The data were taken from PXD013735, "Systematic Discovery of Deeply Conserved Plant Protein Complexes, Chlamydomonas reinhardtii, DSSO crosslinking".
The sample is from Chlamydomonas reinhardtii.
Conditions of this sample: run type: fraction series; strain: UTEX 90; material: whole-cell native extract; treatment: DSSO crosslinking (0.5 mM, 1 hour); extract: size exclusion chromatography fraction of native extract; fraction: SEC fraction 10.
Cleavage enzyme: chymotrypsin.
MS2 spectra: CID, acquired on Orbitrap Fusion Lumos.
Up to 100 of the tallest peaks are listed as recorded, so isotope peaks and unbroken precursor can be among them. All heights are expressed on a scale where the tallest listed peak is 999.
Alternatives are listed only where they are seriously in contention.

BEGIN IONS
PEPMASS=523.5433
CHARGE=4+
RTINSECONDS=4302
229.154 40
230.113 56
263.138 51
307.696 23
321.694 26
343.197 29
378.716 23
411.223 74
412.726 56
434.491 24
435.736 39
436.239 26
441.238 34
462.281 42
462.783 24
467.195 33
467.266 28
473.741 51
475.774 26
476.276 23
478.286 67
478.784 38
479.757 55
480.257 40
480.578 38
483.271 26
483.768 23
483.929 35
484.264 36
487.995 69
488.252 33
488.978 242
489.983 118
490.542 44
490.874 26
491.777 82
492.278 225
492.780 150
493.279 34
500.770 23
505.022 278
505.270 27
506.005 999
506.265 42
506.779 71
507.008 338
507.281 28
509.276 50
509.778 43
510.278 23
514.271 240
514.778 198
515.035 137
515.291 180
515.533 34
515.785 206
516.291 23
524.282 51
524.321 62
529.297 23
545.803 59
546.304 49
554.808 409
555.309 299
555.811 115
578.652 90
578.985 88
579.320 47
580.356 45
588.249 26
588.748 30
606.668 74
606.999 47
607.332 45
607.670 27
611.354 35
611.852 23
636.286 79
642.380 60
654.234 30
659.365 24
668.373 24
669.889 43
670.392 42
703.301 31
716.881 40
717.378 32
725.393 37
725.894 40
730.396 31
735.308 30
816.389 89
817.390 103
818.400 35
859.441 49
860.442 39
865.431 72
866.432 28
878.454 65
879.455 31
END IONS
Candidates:
1. TKADLINNLGTIARSGTKAF (90%)
Elemental formula: C91H155N27O29
Error: -2.1 ppm
Explained intensity: 26%
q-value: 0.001
Source protein: Histidine kinase/HSP90-like ATPase domain-containing protein (CHLRE_09g386750v5, A8J1U1)
Position in protein: 89-108
Termini: one end was not made by the enzyme
Residues the ladder does not order: T1-L5, G10-T11, I12-F20
What each peak is: 321.694 = b6^2 | 343.197 = internal-GTIA | 378.716 = b7^2 | 435.736 = b8^2 | 436.239 = b8^2+i | 475.774 = y9^2 | 476.276 = y9^2+i | 483.271 = b9-18^2 | 483.929 = y14^3 | 484.264 = y14^3+i | 492.278 = b9^2 | 492.780 = b9^2+i | 493.279 = b9^2+2i | 506.265 = y5-17 | 529.297 = b5 | 545.803 = y11-18^2 | 546.304 = y11-18^2+i | 554.808 = y11^2 | 555.309 = y11^2+i | 555.811 = y11^2+2i | 611.354 = y12^2 | 611.852 = y12^2+i | 642.380 = b6 | 659.365 = y13-18^2 | 668.373 = y13^2 | 716.881 = y14-17^2 | 717.378 = y14-17^2+i | 725.393 = y14^2 | 725.894 = y14^2+i